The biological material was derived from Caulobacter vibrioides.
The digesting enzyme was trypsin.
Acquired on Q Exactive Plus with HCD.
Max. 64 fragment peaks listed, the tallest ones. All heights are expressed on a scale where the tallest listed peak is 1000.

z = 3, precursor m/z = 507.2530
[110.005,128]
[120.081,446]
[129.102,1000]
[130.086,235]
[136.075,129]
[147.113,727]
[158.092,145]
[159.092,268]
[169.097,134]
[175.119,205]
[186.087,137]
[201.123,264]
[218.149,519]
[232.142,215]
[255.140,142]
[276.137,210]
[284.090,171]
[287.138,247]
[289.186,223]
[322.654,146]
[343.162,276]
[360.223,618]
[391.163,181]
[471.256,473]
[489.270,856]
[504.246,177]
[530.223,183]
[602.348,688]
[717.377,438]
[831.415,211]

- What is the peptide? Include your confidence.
  M[+15.9949]KDLNANDLEAAAK, 99%

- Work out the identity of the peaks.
  129.102: y1-18 | 130.086: y1-17 | 147.113: y1 | 158.092: int. NA-28 | 186.087: int. NA | 201.123: y2-17 | 218.149: y2 | 276.137: b2 | 289.186: y3 | 343.162: int. DLN | 360.223: y4 | 391.163: b3 | 471.256: y5-18 | 489.270: y5 | 504.246: b4 | 602.348: y6 | 717.377: y7 | 831.415: y8

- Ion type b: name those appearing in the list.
  b2, b3 and b4.

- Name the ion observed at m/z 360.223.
  That peak, m/z 360.223, is y4: the last 4 residues (AAAK), charge 1+.

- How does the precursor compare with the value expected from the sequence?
  The mass error is +1.6 ppm, as the calculated m/z is 507.2522.